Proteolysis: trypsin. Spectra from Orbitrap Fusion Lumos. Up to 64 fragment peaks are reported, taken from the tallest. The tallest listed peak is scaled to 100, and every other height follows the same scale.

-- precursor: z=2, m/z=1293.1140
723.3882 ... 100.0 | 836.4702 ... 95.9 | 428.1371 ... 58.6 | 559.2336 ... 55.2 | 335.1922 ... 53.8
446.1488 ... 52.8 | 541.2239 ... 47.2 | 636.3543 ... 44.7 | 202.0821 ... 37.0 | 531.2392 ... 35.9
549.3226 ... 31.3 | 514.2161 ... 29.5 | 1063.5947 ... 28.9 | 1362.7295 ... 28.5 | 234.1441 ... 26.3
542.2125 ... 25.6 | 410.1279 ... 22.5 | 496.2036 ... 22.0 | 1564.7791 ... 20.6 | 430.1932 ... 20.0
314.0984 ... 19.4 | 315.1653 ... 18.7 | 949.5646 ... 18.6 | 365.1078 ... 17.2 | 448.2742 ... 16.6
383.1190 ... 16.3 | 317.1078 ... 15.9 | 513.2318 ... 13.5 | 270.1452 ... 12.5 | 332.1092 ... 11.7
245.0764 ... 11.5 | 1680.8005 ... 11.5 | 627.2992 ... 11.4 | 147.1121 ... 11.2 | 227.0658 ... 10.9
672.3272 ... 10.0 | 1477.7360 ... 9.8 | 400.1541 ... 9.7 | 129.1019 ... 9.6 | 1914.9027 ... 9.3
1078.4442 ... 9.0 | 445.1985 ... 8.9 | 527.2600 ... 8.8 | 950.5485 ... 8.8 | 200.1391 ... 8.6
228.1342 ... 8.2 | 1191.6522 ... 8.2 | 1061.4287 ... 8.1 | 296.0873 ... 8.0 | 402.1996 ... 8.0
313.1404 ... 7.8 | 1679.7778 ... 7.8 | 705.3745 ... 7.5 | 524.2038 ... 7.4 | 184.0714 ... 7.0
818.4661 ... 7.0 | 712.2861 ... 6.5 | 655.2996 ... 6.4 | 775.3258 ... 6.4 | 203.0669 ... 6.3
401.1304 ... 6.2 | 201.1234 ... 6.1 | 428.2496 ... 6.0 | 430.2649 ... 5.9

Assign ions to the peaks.
y1-H2O	129.10
y1	147.11
internal-SN-H2O	184.07
internal-NI-CO	200.14
internal-LS	201.12
internal-SN	202.08
internal-DS	203.07
b2-H2O	227.07
internal-NI	228.13
y2	234.14
b2	245.08
b3-H2O	314.10
internal-SNI	315.17
internal-DSN	317.11
b3	332.11
y3	335.19
b4-H2O	428.14
internal-SNIL	428.25
internal-DSNI	430.19
y4-H2O	430.26
b4	446.15
y4	448.27
a5	531.24
b5-H2O	541.22
b5-NH3	542.21
y5	549.32
b5	559.23
y6	636.35
b6-NH3	655.30
y7-H2O	705.37
y7	723.39
y8-H2O	818.47
y8	836.47
y9	949.56
y10	1063.59
y11	1191.65
y13	1362.73
y14	1477.74
y15	1564.78

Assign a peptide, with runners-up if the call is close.
EDSNILSFDSDGNQNILSSTLTSK - almost certain, 99%

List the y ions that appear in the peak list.
y1, y2, y3, y4, y5, y6, y7, y8, y9, y10, y11, y13, y14 and y15.

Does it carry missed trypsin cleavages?
There are none.